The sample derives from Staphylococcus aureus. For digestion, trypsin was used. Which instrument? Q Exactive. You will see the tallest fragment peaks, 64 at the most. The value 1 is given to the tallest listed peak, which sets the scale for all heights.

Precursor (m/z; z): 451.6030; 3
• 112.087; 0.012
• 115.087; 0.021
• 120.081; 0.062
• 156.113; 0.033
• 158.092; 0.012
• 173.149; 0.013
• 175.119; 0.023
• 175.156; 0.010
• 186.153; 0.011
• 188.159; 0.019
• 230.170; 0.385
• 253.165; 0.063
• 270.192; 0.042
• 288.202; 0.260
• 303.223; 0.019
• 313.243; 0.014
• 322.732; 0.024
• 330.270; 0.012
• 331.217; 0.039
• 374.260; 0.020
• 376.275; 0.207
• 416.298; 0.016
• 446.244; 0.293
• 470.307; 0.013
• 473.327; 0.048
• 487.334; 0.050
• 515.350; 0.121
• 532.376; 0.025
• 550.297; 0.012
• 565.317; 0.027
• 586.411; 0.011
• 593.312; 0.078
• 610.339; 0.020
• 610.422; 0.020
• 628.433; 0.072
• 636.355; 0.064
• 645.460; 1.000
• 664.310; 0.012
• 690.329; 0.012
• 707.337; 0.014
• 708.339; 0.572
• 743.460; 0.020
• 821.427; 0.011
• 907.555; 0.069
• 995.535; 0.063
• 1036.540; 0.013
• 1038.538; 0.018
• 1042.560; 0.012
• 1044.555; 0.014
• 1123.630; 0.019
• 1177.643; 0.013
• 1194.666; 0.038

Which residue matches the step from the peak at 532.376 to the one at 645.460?
The residue mass of leucine or isoleucine (L/I) is 113.084, which matches the gap of 113.084.

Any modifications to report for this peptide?
Yep: a TMT 6/10/11-plex tag on the N-terminus and a TMT 6/10/11-plex tag on K7.

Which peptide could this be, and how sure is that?
(tmt)-TDFDLRK(tmt) - secure

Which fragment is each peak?
112.09 imm. R-NH3, 120.08 imm. F, 230.17 tag ion, 270.19 internal LR, 303.22 a1, 331.22 b1, 376.28 y1, 446.24 b2, 515.35 y2-NH3, 532.38 y2, 565.32 a3, 593.31 b3, 628.43 y3-NH3, 645.46 y3, 690.33 b4-H2O, 708.34 b4, 743.46 y4-NH3, 821.43 b5, 907.56 y5

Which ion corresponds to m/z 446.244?
The peak at m/z 446.244 is the ion b2, which here means the first 2 residues (TD), charge 1+.

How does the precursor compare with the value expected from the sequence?
The mass error is +0.5 ppm, as the calculated m/z is 451.6028.

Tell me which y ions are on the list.
y1, y2, y3 and y5.

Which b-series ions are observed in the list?
b1, b2, b3, b4 and b5.